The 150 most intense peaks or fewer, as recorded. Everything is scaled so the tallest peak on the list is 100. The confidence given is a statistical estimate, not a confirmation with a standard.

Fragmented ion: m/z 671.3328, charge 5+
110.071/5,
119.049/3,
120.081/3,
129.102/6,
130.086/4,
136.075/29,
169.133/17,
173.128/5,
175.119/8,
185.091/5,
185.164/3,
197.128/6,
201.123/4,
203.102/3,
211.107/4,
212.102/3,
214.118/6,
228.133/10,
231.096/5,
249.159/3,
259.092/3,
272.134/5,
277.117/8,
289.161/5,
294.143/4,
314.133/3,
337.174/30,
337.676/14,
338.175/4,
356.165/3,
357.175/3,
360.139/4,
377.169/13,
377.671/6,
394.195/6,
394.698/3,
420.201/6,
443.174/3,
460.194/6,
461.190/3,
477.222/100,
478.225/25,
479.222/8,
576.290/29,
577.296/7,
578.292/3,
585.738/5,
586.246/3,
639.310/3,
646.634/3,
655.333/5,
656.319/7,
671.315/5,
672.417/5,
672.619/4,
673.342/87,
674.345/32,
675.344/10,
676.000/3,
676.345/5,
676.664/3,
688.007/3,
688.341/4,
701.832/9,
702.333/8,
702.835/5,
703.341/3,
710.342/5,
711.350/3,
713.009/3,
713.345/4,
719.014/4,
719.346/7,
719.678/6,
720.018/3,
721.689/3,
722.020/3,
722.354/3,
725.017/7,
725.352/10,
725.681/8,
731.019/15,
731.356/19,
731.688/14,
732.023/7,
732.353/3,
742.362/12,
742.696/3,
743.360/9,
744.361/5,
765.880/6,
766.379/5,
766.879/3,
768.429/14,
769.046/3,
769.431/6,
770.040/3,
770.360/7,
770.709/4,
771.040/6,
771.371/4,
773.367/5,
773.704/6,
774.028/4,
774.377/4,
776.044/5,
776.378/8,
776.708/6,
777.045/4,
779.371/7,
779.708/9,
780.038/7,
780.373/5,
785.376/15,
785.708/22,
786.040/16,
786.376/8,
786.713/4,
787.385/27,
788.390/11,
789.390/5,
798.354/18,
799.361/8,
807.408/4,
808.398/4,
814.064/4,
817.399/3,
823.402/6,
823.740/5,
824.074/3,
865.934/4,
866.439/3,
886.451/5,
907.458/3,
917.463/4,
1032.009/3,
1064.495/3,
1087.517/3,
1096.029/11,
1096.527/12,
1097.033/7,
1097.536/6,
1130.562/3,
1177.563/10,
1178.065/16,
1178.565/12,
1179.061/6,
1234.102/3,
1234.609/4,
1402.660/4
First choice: VQEKEEGRMESVKTVTTEEYLVNPVGMNR 99%
Precursor mass error: -4.8 ppm; Bonds covered: 17 of 28; Protein match: Sex comb on midleg-like protein 4 (SCML4, Q8N228); Taxon: Homo sapiens; Neutral mass: 3351.628 Da; Order taken from the database: V1-Q2, K4-M9, E10-V12, T14-V15, T16-E18
Ion assignments: imm(Y) = 136.075; int. PV-CO = 169.133; int. TV-CO = 173.128; y1 = 175.119; int. TT-H2O = 185.091; int. PV = 197.128; int. TV = 201.123; int. TT = 203.102; b2-NH3 = 211.107; int. NP = 212.102; int. VN = 214.118; b2 = 228.133; int. TE = 231.096; int. EE = 259.092; y2-NH3 = 272.134; y2 = 289.161; y6^2+ = 337.174; y6^2+ isotope = 337.676; y6^2+ 2nd isotope = 338.175; b3 = 357.175; int. TEE = 360.139; y7^2+ = 394.195; y7^2+ isotope = 394.698; y3 = 420.201; y4-NH3 = 460.194; int. TTEE = 461.190; y4 = 477.222; y4 isotope = 478.225; y5 = 576.290; y5 isotope = 577.296; y6-NH3 = 656.319; y6 = 673.342; y6 isotope = 674.345; y6 2nd isotope = 675.344; y6 3rd isotope = 676.345; b18^3+ = 688.007; b18^3+ isotope = 688.341; b12^2+ = 701.832; b12^2+ isotope = 702.333; b12^2+ 2nd isotope = 702.835; b12^2+ 3rd isotope = 703.341; b19^3+ = 731.019; b19^3+ isotope = 731.356; b19^3+ 2nd isotope = 731.688; b19^3+ 3rd isotope = 732.023; b13^2+ = 765.880; b13^2+ isotope = 766.379; b13^2+ 2nd isotope = 766.879; y7-NH3 = 770.360; y7-NH3 isotope = 771.371; b20^3+ = 785.376; b20^3+ isotope = 785.708; b20^3+ 2nd isotope = 786.040; b20^3+ 3rd isotope = 786.376; y7 = 787.385; y7 isotope = 788.390; y7 2nd isotope = 789.390; b15^2+ = 865.934; b15^2+ isotope = 866.439; y8 = 886.451; b16-H2O^2+ = 907.458; b9 = 1087.517; b19^2+ = 1096.029; b19^2+ isotope = 1096.527; b19^2+ 2nd isotope = 1097.033; b19^2+ 3rd isotope = 1097.536; b20^2+ = 1177.563; b20^2+ isotope = 1178.065; b20^2+ 2nd isotope = 1178.565; b20^2+ 3rd isotope = 1179.061; b21^2+ = 1234.102; b21^2+ isotope = 1234.609; b12 = 1402.660

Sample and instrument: The specimen is from Homo sapiens. The sample was digested using trypsin. The method of fragmentation was HCD.